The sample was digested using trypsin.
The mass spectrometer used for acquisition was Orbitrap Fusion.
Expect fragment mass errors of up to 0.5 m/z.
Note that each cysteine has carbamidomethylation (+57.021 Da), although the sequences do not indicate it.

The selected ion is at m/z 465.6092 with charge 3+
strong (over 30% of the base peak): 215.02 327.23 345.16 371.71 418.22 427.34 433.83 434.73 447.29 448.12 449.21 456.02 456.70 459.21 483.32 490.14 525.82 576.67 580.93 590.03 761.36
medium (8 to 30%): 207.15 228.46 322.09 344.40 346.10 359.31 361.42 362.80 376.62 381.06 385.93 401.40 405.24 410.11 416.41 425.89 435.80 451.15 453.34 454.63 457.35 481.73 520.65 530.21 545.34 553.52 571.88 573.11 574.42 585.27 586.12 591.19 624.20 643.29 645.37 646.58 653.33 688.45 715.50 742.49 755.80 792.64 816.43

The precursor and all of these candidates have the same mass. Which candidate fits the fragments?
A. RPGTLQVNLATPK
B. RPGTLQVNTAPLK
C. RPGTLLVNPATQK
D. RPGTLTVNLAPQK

A, which is RPGTLQVNLATPK. b and y ions matched to peaks: 14 for A, 10 for B, 4 for C and 2 for D.

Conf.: 99%
Annotation:
322.09	y6++
327.23	b6++
345.16	y3
371.71	y7++
416.41	y4
433.83	b8++
490.14	b9++
525.82	b10++
576.67	b11++
643.29	y6
653.33	b6
742.49	y7